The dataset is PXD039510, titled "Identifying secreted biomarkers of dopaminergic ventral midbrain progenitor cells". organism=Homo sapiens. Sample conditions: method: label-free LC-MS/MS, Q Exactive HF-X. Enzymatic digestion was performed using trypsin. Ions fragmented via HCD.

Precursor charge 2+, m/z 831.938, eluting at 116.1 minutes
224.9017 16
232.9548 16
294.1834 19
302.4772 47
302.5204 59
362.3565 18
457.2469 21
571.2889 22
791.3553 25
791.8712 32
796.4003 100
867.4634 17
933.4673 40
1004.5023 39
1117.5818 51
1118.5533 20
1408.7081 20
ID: ALFDVLAHPQNYFK (99%)
Calculated monoisotopic mass: 1661.8566 Da
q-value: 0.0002
Neutral mass: 1661.861 Da
Labelled peaks:
| m/z | ion |
|---|---|
| 796.4003 | y6+ |
| 1117.5818 | y9+ |
| 933.4673 | y7+ |
| 1004.5023 | y8+ |
| 571.2889 | y4+ |
| 457.2469 | y3+ |
| 294.1834 | y2+ |
| 867.4634 | b8+ |